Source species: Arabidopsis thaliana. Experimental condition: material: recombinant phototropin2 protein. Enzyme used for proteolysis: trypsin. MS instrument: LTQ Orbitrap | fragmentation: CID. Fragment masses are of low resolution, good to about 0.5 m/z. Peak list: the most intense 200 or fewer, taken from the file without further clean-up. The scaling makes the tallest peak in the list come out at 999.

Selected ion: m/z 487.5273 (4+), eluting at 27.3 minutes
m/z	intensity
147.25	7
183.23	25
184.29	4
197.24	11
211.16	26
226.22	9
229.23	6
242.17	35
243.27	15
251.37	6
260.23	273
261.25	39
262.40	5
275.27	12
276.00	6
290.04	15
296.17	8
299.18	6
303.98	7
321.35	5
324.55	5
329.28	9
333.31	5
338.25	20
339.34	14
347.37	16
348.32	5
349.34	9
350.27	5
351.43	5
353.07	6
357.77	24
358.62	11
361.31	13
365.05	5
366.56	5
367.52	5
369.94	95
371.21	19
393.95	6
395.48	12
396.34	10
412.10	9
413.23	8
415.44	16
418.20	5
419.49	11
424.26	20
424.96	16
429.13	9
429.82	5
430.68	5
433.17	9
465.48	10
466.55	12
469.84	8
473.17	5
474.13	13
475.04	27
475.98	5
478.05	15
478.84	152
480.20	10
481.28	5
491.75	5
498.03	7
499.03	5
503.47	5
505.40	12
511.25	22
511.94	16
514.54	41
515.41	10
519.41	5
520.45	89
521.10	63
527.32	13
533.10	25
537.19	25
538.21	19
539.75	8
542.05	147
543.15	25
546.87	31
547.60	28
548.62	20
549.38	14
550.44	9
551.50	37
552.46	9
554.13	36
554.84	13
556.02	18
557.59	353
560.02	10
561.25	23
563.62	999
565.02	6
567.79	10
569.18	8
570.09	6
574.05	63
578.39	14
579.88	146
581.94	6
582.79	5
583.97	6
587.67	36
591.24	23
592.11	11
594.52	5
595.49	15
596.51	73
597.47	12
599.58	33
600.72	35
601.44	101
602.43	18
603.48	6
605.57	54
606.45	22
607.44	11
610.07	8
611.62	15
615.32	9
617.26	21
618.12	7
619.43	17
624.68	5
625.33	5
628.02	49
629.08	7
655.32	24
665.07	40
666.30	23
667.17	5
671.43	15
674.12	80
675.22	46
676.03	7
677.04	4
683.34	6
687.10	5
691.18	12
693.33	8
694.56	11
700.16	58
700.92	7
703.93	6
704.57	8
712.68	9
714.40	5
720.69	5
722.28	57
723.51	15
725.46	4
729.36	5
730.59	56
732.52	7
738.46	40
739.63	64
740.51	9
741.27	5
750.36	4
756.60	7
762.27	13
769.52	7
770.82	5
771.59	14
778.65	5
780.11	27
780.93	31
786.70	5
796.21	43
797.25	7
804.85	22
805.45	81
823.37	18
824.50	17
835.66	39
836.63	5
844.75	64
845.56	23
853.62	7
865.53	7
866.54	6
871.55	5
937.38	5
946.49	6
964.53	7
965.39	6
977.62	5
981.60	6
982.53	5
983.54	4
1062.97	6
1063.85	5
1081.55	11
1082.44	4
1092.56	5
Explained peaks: 260.23 = y(2) +LK, 601.44 = y(5) +LVE, 738.46 = y(6) +H, 369.94 = y(6)(2+), 542.05 = y(10)(2+), 599.58 = y(11)(2+) +D, 628.02 = y(12)(2+) +G, 700.16 = y(14)(2+) +GS, 579.88 = y(17)(3+) +KPL, 211.16 = b(2) +PI, 605.57 = b(13)(2+), 674.12 = b(14)(2+) +H, 730.59 = b(15)(2+) +L, 780.11 = b(16)(2+) +V, 520.45 = b(16)(3+), 563.62 = b(17)(3+) +E, 242.17 = y(2)-H2O, 557.59 = b(17)-H2O(3+), 183.23 = a(2), 602.43 = y(5)+i
Best match: PIKPLGSGDTGSVHLVELK
Match probability: 99%
Formula: C87H147N23O27; Calculated mass: 1946.0837 Da; Share of listed intensity explained: 50%; Cleavages seen: 10 of 18